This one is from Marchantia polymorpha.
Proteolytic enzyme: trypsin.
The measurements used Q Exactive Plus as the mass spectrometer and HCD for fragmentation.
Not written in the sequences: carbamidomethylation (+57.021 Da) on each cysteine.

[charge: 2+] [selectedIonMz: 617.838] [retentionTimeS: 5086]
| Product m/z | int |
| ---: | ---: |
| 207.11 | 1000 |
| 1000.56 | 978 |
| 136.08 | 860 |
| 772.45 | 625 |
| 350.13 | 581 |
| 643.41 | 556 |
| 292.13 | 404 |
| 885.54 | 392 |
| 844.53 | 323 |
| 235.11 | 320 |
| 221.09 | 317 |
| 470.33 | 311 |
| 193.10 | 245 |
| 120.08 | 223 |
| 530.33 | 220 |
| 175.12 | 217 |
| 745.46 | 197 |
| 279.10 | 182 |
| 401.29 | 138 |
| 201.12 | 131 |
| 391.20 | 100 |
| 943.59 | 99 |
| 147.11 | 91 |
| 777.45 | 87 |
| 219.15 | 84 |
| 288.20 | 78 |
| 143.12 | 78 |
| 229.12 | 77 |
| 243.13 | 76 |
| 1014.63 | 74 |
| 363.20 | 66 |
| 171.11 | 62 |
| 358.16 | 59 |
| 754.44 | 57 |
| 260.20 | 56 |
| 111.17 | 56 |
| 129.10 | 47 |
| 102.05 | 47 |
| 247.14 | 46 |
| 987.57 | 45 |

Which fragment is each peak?
102.05 (E immonium); 136.08 (Y immonium); 175.12 (y1); 201.12 (DL-CO internal); 207.11 (a2); 229.12 (DL internal); 235.11 (b2); 243.13 (LE internal); 279.10 (YD internal); 288.20 (y2); 350.13 (b3); 358.16 (DLE internal); 401.29 (y3); 530.33 (y4); 643.41 (y5); 754.44 (y6-H2O); 772.45 (y6); 885.54 (y7); 1000.56 (y8)

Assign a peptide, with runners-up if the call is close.
  AYDLELELIR, 0.99

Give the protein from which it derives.
FAD synthase (Mp_4g15910, A0AAF6BAC4), residues 107 to 116 (other genes whose proteins hold it: 1).